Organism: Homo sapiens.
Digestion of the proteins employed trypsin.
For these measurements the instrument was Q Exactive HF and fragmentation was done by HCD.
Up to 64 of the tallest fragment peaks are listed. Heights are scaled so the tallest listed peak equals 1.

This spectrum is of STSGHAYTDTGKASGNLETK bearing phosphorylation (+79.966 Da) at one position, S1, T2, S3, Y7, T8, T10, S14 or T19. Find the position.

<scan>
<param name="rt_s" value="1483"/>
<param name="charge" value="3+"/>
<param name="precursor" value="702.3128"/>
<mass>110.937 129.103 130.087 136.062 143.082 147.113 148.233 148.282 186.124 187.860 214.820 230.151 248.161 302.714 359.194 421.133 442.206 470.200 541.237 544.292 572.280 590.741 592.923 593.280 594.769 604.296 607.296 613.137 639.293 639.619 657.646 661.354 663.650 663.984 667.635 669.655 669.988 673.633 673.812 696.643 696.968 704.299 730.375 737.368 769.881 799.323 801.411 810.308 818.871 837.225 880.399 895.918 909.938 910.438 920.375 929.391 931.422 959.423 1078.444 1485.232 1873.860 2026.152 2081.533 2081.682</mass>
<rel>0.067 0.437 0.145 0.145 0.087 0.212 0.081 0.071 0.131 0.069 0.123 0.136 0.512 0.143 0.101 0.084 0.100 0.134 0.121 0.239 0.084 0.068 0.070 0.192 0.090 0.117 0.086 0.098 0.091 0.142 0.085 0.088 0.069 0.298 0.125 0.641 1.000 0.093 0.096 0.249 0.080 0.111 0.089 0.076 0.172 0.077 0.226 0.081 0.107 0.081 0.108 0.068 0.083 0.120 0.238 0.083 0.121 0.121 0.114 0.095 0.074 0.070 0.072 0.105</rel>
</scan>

Answer: S14 (STSGHAYTDTGKAS(ph)GNLETK). ion(s): b13++ at 639.293 and b11 at 1078.444 | fits: S14 | does not fit: T10. Take y2 at 248.161, y6 at 661.354 and b18++ at 929.391: this evidence fits S14 and not T19. S14 fits y11++ at 593.280, b13++ at 639.293 and b11 at 1078.444; the alternative, T8, fails to.

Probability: 99%
Peak assignments: 129.103: y1-H2O; 130.087: y1-NH3; 147.113: y1; 186.124: internal GK; 230.151: y2-H2O; 248.161: y2; 359.194: y3-H2O; 442.206: a5; 470.200: b5; 541.237: b6; 544.292: y11-H3PO4++; 593.280: y11++; 594.769: b12-H2O++; 639.293: b13++; 639.619: y18+++; 661.354: y6; 669.655: precursor-H3PO4+++; 669.988: precursor-H3PO4+++ M+1; 696.643: precursor-NH3+++; 704.299: b7; 730.375: y7-H3PO4; 799.323: b16-H2O++; 801.411: y8-H3PO4; 880.399: b18-H3PO4++; 909.938: y18-H3PO4++; 910.438: y18-H3PO4++ M+1; 920.375: b9; 929.391: b18++; 1078.444: b11